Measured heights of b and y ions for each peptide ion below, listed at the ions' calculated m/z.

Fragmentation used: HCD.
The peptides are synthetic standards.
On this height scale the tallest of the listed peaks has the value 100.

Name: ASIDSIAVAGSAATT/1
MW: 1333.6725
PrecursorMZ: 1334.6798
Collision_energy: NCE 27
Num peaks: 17
272.160 7 b3
387.187 35 b4
474.219 16 b5
507.241 4 y6
578.278 45 y7
587.304 47 b6
658.341 96 b7
677.346 35 y8
748.384 37 y9
757.409 100 b8
828.446 80 b9
861.468 4 y10
885.468 52 b10
972.500 33 b11
1043.537 24 b12
1114.574 41 b13
1215.622 25 b14

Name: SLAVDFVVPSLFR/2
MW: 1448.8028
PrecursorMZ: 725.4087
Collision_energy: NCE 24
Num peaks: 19
175.119 2 y1
201.123 27 b2
272.160 67 b3
322.187 3 y2
371.229 20 b4
486.256 13 b5
522.303 3 y4
589.832 1 y10²⁺
619.356 100 y5
625.351 2 y11²⁺
633.324 17 b6
718.425 72 y6
732.393 18 b7
817.493 50 y7
831.461 8 b8
964.561 36 y8
1079.588 82 y9
1178.657 21 y10
1249.694 12 y11

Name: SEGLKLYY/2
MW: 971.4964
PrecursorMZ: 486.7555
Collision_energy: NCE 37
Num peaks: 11
182.081 100 y1
217.082 97 b2
274.103 54 b3
345.145 22 y2
387.187 20 b4
515.282 8 b5
586.324 23 y4
628.366 39 b6
699.408 4 y5
756.429 10 y6
791.430 8 b7